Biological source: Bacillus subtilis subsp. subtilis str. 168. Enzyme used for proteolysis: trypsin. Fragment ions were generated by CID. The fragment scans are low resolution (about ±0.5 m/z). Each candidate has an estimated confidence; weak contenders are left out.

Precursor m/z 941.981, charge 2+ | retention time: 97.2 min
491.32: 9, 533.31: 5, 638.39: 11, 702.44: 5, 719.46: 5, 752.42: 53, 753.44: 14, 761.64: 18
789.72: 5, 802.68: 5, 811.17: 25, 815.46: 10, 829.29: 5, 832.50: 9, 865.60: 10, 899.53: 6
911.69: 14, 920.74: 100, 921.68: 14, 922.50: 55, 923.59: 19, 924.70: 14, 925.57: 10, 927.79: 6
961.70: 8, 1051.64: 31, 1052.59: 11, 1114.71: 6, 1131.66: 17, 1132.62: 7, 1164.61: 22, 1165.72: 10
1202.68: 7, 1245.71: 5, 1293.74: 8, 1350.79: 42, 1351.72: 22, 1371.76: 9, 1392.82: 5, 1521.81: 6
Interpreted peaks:
* 491.32 = y5
* 638.39 = y6
* 752.42 = y7
* 865.60 = y8
* 922.50 = y9
* 1051.64 = y10
* 1164.61 = y11
* 1293.74 = y12
* 1350.79 = y13
* 1521.81 = y14
* 761.64 = y14 2+
* 811.17 = y15 2+
* 533.31 = b4
* 719.46 = b6
* 832.50 = b7
* 961.70 = b8
* 1131.66 = b10
* 1245.71 = b11
* 1392.82 = b12
* 702.44 = b6-NH3
* 815.46 = b7-NH3
* 1114.71 = b10-NH3
* 753.44 = y7 iso1
* 923.59 = y9 iso1
* 1052.59 = y10 iso1
* 1132.62 = b10 iso1
* 1165.72 = y11 iso1
* 1351.72 = y13 iso1
Sequences that fit:
- VYVK[+43.0058]GELEGINFGESAK (prob. 0.90)
Modifications: carbamylation on K4 | Formula: C84H131N21O28 | Bonds covered: 11 of 16 | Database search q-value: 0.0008 | Protein's organism: Bacillus subtilis | Measured neutral mass: 1881.947 Da